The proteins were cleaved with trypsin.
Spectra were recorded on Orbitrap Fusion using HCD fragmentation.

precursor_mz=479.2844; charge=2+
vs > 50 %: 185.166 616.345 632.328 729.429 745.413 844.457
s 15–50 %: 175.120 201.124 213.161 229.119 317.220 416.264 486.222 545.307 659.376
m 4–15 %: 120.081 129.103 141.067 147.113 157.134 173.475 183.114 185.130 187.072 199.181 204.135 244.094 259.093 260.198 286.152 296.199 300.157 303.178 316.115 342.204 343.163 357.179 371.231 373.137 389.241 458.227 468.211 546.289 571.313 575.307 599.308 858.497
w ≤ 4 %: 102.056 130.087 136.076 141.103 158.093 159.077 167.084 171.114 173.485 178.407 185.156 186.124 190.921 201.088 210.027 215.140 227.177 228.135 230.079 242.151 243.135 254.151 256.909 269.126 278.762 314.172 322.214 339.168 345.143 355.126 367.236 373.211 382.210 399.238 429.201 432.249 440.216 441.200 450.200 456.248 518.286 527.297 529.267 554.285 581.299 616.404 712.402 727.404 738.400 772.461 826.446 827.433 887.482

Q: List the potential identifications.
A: VLLGGEEIK
Assignment confidence: very strong, 99%

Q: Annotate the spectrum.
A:
102.056 imm. E
129.103 y1-H2O
130.087 y1-NH3
147.113 y1
185.166 a2
213.161 b2
228.135 internal-LGG
244.094 internal-GGE
260.198 y2
316.115 internal-GEE
357.179 internal-LGGE
371.231 y3-H2O
373.137 internal-GGEE
373.211 y7 2+
389.241 y3
429.201 internal-GEEI
518.286 y4
575.307 y5
632.328 y6
727.404 y7-H2O
745.413 y7
858.497 y8

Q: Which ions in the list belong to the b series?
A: b2.

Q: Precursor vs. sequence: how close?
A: Using the theoretical m/z of 479.2844, one obtains an error of 0.0 ppm.

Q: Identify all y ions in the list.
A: y1, y2, y3, y4, y5, y6, y7 and y8.

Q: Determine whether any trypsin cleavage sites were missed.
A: None present.